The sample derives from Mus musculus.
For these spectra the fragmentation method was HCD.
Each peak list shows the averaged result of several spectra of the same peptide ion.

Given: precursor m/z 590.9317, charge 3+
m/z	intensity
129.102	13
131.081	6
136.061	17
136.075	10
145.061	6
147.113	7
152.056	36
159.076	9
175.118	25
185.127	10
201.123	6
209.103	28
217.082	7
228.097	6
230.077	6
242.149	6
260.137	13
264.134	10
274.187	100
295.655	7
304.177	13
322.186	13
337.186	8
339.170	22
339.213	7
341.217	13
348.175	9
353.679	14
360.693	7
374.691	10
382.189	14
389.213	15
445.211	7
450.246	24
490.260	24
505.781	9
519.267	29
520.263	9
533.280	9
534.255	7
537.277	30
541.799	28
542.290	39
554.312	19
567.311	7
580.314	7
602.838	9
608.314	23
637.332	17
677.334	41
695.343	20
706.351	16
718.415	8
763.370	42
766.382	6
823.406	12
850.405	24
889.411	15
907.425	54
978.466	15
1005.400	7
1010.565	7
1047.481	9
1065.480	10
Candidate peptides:
1. HALQSASAGSGS[Phospho]FTDVR	0.99
Theoretical neutral mass: 1769.7734 Da
Source protein: Fibronectin (Fn1, P11276)
Fragment annotation:
131.081,int(SA-CO)
145.061,int(GS)
159.076,int(SA)
175.118,y1
185.127,int(AL)
209.103,b2
217.082,int(TD)
242.149,int(LQ)
260.137,b5-H2O++
274.187,y2
295.655,b6-H2O++
304.177,b3-H2O
322.186,b3
339.170,b7-H2O++
348.175,b7++
353.679,y6-H3PO4++
374.691,b8-H2O++
382.189,y7-H3PO4++
389.213,y3
450.246,b4
490.260,y4
519.267,b5-H2O
520.263,b5-H2O M+1
537.277,b5
580.314,a6
608.314,b6
637.332,y5
677.334,b7-H2O
695.343,b7
706.351,y6-H3PO4
763.370,y7-H3PO4
766.382,b8
823.406,b9
850.405,y8-H3PO4
907.425,y9-H3PO4
978.466,y10-H3PO4
1005.400,y9